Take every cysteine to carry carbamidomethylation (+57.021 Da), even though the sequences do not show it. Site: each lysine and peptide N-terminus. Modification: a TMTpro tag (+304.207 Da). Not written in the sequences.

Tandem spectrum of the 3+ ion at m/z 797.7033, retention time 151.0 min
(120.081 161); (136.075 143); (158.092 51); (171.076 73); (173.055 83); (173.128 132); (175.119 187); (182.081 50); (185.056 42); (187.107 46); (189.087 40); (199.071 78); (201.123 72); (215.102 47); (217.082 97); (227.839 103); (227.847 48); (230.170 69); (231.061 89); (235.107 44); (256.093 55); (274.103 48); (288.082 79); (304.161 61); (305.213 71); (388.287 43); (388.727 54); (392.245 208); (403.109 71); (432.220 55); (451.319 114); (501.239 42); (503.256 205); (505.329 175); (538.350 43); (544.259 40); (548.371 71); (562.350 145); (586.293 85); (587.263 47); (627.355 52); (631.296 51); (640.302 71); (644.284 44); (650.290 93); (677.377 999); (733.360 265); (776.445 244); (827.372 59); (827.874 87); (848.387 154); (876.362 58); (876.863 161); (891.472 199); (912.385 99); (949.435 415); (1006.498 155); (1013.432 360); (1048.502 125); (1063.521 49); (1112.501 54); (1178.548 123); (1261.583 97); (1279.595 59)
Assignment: SLGDVDDGDTVTDFM(+15.99)AQER (prob. 99%)
Modified residues: oxidation on M15
Theoretical neutral mass: 2390.0868 Da
Mass error: +0.5 ppm
Intensity explained: 78%
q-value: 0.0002
From protein: Ribosome-releasing factor 2, mitochondrial (GFM2, Q969S9)
Position in protein: 99-117
Species: Homo sapiens
Precursor neutral mass: 2390.088 Da
Matched peaks: 120.08 -> imm F | 158.09 -> y1-NH3 | 173.06 -> internal GD | 173.13 -> internal TV-CO | 175.12 -> y1 | 187.11 -> internal DV-CO | 189.09 -> internal DT-CO | 199.07 -> internal DT-H2O | 201.12 -> internal TV | 215.10 -> internal DV | 217.08 -> internal DT | 231.06 -> internal DD | 256.09 -> internal GDT-H2O | 274.10 -> internal GDT | 288.08 -> internal DDG | 304.16 -> y2 | 305.21 -> whole tag | 392.25 -> b1 | 403.11 -> internal DDGD | 432.22 -> y3 | 503.26 -> y4 | 505.33 -> b2 | 562.35 -> b3 | 586.29 -> y5-CH4SO | 650.29 -> y5 | 677.38 -> b4 | 733.36 -> y6-CH4SO | 776.45 -> b5 | 848.39 -> y7-CH4SO | 891.47 -> b6 | 912.39 -> y7 | 949.44 -> y8-CH4SO | 1006.50 -> b7 | 1013.43 -> y8 | 1048.50 -> y9-CH4SO | 1063.52 -> b8 | 1112.50 -> y9 | 1178.55 -> b9 | 1261.58 -> b10-H2O | 1279.60 -> b10

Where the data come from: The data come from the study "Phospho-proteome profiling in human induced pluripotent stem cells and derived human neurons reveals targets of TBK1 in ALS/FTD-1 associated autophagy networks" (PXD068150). Species of origin: Homo sapiens. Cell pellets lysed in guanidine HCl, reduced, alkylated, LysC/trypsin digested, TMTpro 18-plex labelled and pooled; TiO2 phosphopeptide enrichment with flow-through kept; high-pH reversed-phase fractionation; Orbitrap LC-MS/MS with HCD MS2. The protein sample was treated with trypsin for digestion. Fragmentation technique: HCD.